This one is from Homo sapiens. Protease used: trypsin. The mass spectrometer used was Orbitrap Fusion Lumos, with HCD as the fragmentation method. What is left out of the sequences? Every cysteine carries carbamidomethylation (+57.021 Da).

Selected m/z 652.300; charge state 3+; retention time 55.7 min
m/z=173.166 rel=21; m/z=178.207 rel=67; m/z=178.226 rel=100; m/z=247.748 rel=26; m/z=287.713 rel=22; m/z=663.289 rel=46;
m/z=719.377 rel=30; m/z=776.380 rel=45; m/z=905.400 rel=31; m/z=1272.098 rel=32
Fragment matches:
y5	663.289
y6 +I	776.380
y7 +E	905.400
Best hit: TDK(gg)TM(ox)TELEIDMNQR
Probability: 0.60
Next best: none
Observed mass: 1953.878 Da